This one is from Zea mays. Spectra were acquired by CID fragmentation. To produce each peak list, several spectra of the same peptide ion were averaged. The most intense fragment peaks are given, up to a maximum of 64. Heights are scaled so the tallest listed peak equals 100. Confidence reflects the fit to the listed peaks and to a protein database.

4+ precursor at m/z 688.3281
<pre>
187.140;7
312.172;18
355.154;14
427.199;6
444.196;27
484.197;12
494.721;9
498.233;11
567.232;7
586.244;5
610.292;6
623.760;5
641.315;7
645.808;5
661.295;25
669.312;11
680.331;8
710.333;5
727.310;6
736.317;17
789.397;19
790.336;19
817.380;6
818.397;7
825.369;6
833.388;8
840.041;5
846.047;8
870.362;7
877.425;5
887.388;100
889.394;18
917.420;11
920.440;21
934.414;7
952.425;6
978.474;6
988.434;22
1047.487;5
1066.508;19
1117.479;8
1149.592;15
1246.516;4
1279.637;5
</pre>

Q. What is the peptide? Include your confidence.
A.
- TLSTLTEHPEGLPGAEETPEYADHR, 99%

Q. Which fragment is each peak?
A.
- y_7, 887.39
- y_7 2+, 444.20
- y_5, 661.30
- y_8, 988.43
- y_6, 790.34
- y_2, 312.17
- y_13 2+, 736.32
- PGAE internal, 355.15
- PGAEE internal, 484.20
- p 3+, 917.42
- y_4, 498.23
- y_8 2+, 494.72
- y_23 3+, 846.05
- y_9, 1117.48
- a_2, 187.14
- y_17 2+, 934.41
- y_7-NH3, 870.36
- y_13-H2O 2+, 727.31
- y_3, 427.20
- y_10 2+, 623.76
- b_12, 1279.64
- y_10, 1246.52

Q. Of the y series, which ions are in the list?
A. y2, y3, y4, y5, y6, y7, y8, y9, y10, y13, y17 and y23.

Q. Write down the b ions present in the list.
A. b12.